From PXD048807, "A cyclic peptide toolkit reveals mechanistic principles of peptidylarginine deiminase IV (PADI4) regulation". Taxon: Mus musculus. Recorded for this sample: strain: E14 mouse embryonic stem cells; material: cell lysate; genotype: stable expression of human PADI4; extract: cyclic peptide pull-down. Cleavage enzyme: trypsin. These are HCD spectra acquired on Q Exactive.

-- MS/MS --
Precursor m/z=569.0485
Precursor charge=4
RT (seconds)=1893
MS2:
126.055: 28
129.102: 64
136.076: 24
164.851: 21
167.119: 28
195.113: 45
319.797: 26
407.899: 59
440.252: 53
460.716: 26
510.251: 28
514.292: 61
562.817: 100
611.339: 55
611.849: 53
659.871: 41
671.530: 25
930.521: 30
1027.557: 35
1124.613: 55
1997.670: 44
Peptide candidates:
* QKEQQPTDPPPPPTNLKTEK 0.90
Molecular formula: C99H161N27O34; Bond coverage: 5 of 19; Neutral mass: 2272.165 Da; Order taken from the database: Q1-D8, P13-K20
Interpreted peaks: y10^2+ (562.817), y1-H2O (129.102), y9^2+ (514.292), y11^3+ (407.899), y11^2+ (611.339), y12^3+ (440.252), int(PP) (195.113), y12^2+ (659.871), y8 (930.521)